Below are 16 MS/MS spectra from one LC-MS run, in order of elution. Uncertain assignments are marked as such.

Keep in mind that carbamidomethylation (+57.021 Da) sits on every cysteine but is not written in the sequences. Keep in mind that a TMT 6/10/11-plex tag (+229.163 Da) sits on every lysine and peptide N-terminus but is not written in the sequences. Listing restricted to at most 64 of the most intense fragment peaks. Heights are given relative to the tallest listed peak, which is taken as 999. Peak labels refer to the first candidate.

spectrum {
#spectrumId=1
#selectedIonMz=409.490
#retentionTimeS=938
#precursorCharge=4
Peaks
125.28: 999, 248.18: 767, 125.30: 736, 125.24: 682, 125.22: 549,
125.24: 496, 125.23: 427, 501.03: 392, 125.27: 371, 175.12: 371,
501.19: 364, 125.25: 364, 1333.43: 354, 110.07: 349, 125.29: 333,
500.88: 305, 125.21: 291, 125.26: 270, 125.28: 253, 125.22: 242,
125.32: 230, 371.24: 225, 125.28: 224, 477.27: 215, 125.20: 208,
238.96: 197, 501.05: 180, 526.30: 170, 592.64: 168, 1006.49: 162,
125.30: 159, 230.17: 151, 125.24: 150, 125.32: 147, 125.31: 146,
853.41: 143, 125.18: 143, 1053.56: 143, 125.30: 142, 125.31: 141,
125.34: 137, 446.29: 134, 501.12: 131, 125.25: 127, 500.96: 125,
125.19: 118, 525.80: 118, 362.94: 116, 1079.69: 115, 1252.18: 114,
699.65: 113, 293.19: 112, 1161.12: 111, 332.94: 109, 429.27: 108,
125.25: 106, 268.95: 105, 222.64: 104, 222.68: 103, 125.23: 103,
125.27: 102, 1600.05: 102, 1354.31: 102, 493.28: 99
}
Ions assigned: none made
Interpretation: unknown

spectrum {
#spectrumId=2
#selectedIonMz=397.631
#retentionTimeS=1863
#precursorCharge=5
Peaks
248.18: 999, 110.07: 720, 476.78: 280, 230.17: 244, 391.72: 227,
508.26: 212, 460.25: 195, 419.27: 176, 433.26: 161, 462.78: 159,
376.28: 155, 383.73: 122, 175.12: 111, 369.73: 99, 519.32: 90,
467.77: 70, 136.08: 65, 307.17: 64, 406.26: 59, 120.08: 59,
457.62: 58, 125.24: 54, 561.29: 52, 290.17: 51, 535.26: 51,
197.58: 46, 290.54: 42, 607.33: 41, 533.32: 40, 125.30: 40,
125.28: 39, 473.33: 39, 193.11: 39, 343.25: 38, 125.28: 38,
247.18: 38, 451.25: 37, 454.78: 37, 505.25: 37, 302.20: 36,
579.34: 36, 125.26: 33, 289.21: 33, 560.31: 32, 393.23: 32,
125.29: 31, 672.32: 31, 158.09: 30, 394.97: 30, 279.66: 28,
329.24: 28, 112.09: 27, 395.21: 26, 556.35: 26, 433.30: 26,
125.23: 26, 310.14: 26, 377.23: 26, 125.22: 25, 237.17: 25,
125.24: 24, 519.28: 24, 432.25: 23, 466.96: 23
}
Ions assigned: none made
Interpretation: not identified

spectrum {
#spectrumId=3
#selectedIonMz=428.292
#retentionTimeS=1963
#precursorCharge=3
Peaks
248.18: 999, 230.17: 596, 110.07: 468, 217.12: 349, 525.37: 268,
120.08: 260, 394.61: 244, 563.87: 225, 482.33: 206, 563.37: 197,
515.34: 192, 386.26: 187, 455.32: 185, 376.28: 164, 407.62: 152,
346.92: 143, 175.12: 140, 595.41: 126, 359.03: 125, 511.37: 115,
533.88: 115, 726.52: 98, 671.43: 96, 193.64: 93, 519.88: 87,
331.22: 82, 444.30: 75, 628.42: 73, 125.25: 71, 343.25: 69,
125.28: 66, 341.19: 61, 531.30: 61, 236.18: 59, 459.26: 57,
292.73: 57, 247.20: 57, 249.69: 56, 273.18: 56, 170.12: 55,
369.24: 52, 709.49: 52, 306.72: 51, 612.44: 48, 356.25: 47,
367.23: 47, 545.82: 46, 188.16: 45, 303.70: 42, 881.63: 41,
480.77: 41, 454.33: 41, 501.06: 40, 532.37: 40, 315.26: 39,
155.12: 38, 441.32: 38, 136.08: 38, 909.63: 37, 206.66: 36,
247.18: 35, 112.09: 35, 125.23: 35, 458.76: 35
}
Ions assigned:
| m/z | ion |
|---|---|
| 175.12 | y1 |
| 331.22 | y2 |
| 671.43 | y6 |
| 193.64 | b1++ |
| 612.44 | b3 |
| 306.72 | b3++ |
| 482.33 | b2-NH3 |
| 595.41 | b3-NH3 |
| 112.09 | immonium R-NH3 |
| 230.17 | tag ion |
Interpretation: RLLLLGGRR
Certainty: doubtful, 25%

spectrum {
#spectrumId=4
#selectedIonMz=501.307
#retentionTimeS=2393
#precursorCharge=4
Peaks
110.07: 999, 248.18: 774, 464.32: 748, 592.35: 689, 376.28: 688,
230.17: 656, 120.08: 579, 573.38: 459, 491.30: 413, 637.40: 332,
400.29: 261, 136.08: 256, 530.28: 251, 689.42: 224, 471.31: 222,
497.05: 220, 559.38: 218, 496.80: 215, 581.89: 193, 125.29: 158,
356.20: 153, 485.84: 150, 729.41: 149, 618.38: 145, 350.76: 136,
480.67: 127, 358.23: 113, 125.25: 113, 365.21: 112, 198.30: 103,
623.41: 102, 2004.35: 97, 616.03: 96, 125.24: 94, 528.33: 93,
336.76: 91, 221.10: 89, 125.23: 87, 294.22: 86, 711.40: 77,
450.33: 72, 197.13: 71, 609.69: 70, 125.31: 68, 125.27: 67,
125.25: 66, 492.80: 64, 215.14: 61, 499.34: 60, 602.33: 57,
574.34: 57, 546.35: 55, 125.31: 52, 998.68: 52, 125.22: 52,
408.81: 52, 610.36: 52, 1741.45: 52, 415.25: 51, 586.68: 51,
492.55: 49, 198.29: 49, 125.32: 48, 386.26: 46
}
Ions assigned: none made
Interpretation: none found

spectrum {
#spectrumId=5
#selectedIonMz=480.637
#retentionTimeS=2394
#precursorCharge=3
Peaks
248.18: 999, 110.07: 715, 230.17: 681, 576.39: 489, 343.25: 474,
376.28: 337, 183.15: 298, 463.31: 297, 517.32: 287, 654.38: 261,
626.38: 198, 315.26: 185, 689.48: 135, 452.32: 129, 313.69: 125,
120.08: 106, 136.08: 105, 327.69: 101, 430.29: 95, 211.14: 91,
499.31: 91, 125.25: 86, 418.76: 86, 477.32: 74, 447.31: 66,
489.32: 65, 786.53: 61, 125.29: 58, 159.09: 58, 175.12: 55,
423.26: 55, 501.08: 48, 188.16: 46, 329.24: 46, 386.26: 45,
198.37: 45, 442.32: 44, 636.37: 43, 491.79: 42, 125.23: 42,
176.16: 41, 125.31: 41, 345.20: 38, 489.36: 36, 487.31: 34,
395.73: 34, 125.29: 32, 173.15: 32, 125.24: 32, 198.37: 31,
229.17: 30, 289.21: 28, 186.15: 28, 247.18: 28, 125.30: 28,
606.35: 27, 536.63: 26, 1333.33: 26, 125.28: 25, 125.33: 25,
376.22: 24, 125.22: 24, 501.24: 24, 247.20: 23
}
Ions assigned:
| m/z | ion |
|---|---|
| 376.28 | y1 |
| 463.31 | y2 |
| 576.39 | y3 |
| 689.48 | y4 |
| 786.53 | y5 |
| 343.25 | b1 |
| 430.29 | b2 |
| 517.32 | b3 |
| 654.38 | b4 |
| 327.69 | b4++ |
| 376.22 | b5++ |
| 499.31 | b3-H2O |
| 636.37 | b4-H2O |
| 315.26 | a1 |
| 489.32 | a3 |
| 626.38 | a4 |
| 183.15 | int. PI-CO |
| 211.14 | int. PI |
| 110.07 | immonium H |
| 230.17 | tag ion |
Interpretation: LSSHPILSK
Certainty: confident, 99%
Mods: only the fixed ones
Theoretical neutral mass: 1438.8913 Da
Matched intensity: 62%
Species: Gadus morhua
Order not fixed by the main ion series: none

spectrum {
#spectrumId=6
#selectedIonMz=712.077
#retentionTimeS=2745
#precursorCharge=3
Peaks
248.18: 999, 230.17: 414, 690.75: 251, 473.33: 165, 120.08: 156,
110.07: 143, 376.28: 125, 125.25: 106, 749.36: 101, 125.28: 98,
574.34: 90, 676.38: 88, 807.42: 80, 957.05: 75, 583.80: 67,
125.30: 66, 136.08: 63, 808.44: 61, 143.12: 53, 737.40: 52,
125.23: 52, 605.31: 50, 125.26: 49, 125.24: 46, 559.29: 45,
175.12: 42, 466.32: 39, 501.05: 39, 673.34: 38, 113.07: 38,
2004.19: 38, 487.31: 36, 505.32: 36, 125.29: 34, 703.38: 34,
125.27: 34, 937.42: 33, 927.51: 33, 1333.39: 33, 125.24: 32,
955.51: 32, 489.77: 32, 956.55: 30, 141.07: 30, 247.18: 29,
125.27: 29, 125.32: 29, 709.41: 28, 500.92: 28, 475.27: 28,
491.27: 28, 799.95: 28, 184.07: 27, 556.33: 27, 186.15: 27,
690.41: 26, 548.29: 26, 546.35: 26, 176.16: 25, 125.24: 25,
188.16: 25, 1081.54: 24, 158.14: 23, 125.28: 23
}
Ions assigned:
| m/z | ion |
|---|---|
| 376.28 | y1 |
| 473.33 | y2 |
| 466.32 | y4++ |
| 475.27 | b3 |
| 574.34 | b4 |
| 737.40 | b5 |
| 808.44 | b6 |
| 955.51 | b7 |
| 690.41 | y8-H2O++ |
| 556.33 | b4-H2O |
| 546.35 | a4 |
| 709.41 | a5 |
| 927.51 | a7 |
| 690.75 | precursor-CH4SO+++ |
| 120.08 | immonium F |
| 136.08 | immonium Y |
| 230.17 | tag ion |
Interpretation: GSTVYAFM(ox)TTKPK
Certainty: fairly confident, 95%
Mods: oxidation on M8
Theoretical neutral mass: 2133.2112 Da
Matched intensity: 34%
Species: Gadus morhua
Order not fixed by the main ion series: G1-T3, M8-T9, T10-K11

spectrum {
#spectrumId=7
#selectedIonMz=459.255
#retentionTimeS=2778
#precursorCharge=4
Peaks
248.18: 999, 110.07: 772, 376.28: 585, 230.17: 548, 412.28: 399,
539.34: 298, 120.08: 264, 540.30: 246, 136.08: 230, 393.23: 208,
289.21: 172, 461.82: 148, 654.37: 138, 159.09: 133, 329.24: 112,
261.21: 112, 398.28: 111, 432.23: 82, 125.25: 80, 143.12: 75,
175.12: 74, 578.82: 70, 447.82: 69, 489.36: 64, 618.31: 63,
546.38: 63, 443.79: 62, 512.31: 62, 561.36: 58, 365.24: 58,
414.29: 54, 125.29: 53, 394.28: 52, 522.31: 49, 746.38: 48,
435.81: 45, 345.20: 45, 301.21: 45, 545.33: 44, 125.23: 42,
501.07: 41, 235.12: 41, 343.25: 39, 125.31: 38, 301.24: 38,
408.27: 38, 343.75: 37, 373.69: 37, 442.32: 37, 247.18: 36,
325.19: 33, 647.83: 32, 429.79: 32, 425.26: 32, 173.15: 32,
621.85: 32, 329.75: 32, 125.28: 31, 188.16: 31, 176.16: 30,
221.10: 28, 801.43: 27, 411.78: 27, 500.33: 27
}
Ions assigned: none made
Interpretation: not identified

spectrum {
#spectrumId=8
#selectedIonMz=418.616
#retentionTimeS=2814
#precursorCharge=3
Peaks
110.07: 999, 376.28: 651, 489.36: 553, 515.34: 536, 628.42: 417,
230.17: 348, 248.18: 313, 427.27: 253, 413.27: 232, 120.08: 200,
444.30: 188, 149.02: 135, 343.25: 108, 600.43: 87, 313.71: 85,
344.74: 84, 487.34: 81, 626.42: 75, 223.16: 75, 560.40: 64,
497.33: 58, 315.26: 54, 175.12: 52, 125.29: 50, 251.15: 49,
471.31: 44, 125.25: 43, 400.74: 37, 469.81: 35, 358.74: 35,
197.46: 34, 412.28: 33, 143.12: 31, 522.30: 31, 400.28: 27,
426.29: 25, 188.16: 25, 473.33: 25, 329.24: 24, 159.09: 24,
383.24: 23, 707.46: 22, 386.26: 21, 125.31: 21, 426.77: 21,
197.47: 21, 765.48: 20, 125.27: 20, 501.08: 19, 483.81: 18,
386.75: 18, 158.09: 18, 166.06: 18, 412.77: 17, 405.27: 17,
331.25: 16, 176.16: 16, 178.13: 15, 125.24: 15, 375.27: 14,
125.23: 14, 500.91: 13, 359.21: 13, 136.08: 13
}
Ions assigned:
| m/z | ion |
|---|---|
| 376.28 | y1 |
| 489.36 | y2 |
| 626.42 | y3 |
| 313.71 | y3++ |
| 444.30 | b2 |
| 628.42 | b4 |
| 765.48 | b5 |
| 383.24 | b5++ |
| 426.29 | b2-H2O |
| 600.43 | a4 |
| 223.16 | int. HI-CO |
| 251.15 | int. HI |
| 110.07 | immonium H |
| 230.17 | tag ion |
Interpretation: TIIAHIK
Certainty: doubtful, 30%

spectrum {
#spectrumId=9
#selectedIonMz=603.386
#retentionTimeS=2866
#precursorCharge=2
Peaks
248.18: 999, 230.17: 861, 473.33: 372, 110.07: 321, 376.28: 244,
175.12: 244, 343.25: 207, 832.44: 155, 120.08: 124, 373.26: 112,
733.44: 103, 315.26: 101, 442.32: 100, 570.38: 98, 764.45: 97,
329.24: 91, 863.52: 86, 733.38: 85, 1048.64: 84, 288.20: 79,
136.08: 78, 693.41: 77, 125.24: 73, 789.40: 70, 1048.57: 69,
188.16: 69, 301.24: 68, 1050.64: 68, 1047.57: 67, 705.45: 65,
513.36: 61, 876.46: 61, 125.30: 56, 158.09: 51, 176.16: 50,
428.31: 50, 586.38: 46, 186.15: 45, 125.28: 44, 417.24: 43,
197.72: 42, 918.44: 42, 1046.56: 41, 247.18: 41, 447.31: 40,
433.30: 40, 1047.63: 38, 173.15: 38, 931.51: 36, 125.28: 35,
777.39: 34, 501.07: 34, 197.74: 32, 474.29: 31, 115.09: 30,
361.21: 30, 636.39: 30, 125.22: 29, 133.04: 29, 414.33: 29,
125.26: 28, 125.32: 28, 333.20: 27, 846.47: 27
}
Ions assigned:
| m/z | ion |
|---|---|
| 376.28 | y1 |
| 764.45 | y5 |
| 329.24 | b1 |
| 442.32 | b2 |
| 586.38 | b4 |
| 301.24 | a1 |
| 414.33 | a2 |
| 230.17 | tag ion |
Interpretation: VLSGMIK
Certainty: tentative, 50%

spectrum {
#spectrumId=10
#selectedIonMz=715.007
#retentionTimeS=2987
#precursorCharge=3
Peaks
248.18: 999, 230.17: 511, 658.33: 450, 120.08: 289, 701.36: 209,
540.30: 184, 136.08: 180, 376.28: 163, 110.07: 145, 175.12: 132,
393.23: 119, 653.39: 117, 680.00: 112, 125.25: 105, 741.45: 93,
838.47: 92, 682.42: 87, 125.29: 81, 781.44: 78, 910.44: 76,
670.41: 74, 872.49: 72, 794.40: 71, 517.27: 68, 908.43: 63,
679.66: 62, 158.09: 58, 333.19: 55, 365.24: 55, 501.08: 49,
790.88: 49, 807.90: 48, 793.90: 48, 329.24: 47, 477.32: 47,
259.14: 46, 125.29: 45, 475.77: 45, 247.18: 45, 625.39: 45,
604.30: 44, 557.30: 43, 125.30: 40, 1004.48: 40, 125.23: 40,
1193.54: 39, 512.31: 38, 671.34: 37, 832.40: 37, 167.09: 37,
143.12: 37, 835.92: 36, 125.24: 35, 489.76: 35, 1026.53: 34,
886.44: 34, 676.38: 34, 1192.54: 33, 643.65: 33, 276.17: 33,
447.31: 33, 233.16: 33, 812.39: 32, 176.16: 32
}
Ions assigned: none made
Interpretation: no peptide assigned

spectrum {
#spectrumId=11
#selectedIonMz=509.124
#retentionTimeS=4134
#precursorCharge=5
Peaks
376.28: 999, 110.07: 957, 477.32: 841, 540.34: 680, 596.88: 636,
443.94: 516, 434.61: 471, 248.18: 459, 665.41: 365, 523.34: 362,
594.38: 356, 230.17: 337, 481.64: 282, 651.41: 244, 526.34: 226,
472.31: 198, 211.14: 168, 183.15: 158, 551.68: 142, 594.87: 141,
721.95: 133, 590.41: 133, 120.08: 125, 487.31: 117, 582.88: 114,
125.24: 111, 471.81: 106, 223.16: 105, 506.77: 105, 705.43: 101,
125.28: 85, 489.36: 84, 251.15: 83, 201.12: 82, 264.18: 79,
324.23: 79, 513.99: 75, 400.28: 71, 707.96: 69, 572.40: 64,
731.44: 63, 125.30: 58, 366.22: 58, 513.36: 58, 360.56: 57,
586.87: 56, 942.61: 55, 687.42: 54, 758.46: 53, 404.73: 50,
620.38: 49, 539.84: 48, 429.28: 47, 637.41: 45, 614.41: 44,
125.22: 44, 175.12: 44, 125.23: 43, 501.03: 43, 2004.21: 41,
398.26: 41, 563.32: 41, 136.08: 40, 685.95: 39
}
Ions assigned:
| m/z | ion |
|---|---|
| 376.28 | y1 |
| 477.32 | y2 |
| 590.41 | y3 |
| 705.43 | y4 |
| 942.61 | b6 |
| 471.81 | b6++ |
| 540.34 | b7++ |
| 360.56 | b7+++ |
| 596.88 | b8++ |
| 398.26 | b8+++ |
| 665.41 | b9++ |
| 443.94 | b9+++ |
| 721.95 | b10++ |
| 481.64 | b10+++ |
| 513.99 | b11+++ |
| 551.68 | b12+++ |
| 572.40 | y3-H2O |
| 687.42 | y4-H2O |
| 758.46 | y5-H2O |
| 183.15 | int. IP-CO |
| 211.14 | int. IP |
| 223.16 | int. HL-CO |
| 251.15 | int. HL |
| 324.23 | int. IPL |
| 110.07 | immonium H |
| 230.17 | tag ion |
Interpretation: KAGGLGHLHIPLLADLTK
Certainty: confident, 98%
Mods: only the fixed ones
Theoretical neutral mass: 2540.5775 Da
Matched intensity: 62%
Order not fixed by the main ion series: K1-G6, L13-A14

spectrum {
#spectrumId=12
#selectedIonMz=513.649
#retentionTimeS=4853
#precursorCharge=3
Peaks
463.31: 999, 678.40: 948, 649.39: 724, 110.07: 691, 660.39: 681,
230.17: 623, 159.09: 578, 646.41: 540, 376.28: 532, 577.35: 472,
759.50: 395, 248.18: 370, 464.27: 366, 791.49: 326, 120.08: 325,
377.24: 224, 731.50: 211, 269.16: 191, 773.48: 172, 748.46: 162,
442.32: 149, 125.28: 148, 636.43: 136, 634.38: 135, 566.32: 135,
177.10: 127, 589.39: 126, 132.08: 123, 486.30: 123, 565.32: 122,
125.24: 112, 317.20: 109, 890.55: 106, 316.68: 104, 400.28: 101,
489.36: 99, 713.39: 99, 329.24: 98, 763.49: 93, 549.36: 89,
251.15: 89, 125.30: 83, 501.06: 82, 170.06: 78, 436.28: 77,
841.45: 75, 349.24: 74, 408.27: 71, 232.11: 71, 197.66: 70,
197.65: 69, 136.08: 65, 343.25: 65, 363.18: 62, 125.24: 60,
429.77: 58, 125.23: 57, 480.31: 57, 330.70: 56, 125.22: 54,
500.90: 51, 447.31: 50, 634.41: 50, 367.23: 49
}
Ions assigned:
| m/z | ion |
|---|---|
| 376.28 | y1 |
| 463.31 | y2 |
| 649.39 | y3 |
| 748.46 | y4 |
| 317.20 | b1 |
| 464.27 | b2 |
| 577.35 | b3 |
| 678.40 | b4 |
| 791.49 | b5 |
| 890.55 | b6 |
| 316.68 | y3-NH3++ |
| 660.39 | b4-H2O |
| 773.48 | b5-H2O |
| 436.28 | a2 |
| 549.36 | a3 |
| 763.49 | a5 |
| 120.08 | immonium F |
| 159.09 | immonium W |
| 230.17 | tag ion |
Interpretation: SFITIVWSK
Certainty: confident, 99%
Mods: only the fixed ones
Theoretical neutral mass: 1537.9274 Da
Matched intensity: 56%
Species: Gadus morhua
Order not fixed by the main ion series: none

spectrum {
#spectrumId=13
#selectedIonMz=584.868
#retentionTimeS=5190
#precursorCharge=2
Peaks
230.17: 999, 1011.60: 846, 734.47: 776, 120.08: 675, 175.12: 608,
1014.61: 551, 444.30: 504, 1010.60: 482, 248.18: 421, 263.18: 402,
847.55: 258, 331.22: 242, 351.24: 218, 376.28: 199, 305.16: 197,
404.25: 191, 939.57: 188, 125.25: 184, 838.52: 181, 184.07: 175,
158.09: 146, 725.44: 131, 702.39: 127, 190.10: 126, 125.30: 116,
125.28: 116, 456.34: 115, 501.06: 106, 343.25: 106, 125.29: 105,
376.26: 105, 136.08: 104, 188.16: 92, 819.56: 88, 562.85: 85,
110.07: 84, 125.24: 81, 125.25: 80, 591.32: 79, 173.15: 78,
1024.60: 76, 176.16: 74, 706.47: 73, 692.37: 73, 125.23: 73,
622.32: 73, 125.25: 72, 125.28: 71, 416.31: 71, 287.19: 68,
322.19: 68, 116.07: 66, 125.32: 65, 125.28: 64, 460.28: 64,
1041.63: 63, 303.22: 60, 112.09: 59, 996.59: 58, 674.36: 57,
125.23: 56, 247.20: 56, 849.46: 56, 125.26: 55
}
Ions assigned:
| m/z | ion |
|---|---|
| 175.12 | y1 |
| 331.22 | b1 |
| 444.30 | b2 |
| 725.44 | b5 |
| 838.52 | b6 |
| 158.09 | y1-NH3 |
| 303.22 | a1 |
| 416.31 | a2 |
| 112.09 | immonium R-NH3 |
| 230.17 | tag ion |
Interpretation: TLPSPLRR
Certainty: doubtful, 30%

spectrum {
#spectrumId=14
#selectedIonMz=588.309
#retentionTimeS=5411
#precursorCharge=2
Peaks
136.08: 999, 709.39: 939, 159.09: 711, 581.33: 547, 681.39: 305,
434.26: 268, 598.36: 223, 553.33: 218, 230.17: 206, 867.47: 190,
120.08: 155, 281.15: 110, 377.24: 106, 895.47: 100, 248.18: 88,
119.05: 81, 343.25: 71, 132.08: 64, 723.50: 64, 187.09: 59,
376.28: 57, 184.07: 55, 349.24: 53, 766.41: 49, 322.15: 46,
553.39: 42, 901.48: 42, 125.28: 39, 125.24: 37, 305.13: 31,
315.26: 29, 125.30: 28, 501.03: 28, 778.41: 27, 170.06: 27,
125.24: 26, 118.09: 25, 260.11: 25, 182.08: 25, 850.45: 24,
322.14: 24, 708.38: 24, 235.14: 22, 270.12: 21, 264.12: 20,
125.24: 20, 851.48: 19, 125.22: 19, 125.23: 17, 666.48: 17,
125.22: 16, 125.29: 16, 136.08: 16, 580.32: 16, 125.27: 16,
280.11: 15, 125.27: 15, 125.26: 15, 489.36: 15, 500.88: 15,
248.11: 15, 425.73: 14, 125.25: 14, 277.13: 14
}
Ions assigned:
| m/z | ion |
|---|---|
| 118.09 | y1 |
| 281.15 | y2 |
| 377.24 | b1 |
| 434.26 | b2 |
| 581.33 | b3 |
| 709.39 | b4 |
| 895.47 | b5 |
| 349.24 | a1 |
| 553.33 | a3 |
| 681.39 | a4 |
| 867.47 | a5 |
| 120.08 | immonium F |
| 136.08 | immonium Y |
| 159.09 | immonium W |
| 230.17 | tag ion |
Interpretation: FGFQWYV
Certainty: leaning, 75%

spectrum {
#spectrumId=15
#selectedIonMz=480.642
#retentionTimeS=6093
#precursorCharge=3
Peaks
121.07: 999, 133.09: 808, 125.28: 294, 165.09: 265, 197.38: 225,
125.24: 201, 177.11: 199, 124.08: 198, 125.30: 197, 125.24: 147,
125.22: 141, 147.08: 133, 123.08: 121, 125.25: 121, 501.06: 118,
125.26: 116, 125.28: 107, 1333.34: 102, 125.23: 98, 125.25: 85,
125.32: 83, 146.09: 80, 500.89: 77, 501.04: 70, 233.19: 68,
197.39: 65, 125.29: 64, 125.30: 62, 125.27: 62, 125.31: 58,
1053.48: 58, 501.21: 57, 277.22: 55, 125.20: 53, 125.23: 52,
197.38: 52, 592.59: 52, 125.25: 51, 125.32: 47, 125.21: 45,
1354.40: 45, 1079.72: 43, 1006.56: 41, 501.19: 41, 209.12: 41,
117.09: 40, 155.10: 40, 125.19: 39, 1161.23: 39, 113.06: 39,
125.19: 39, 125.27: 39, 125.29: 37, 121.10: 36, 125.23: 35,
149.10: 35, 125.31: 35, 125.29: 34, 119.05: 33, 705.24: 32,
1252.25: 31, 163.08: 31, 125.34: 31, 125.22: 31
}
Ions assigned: none made
Interpretation: unidentified

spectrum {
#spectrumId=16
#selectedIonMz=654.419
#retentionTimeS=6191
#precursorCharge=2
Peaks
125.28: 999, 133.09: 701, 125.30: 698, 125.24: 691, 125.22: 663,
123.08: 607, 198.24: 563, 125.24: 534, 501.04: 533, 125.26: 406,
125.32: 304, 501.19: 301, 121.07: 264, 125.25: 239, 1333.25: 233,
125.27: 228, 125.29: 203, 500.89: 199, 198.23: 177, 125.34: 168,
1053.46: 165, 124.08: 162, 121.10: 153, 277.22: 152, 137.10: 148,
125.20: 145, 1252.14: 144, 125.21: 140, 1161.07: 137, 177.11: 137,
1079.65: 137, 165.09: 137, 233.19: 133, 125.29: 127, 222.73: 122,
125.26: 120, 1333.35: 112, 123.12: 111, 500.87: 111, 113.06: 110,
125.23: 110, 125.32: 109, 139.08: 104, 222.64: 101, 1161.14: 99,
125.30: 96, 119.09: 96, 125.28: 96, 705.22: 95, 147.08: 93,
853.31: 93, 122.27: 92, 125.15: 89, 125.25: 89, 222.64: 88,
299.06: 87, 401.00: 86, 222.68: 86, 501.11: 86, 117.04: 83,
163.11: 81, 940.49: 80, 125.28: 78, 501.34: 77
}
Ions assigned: none made
Interpretation: not identified

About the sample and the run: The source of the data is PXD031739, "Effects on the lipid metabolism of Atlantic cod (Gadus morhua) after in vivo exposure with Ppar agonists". Derived from Gadus morhua. Sample details: material: liver. Digestion was done with trypsin. The instrument was Q Exactive, and the fragmentation method was HCD.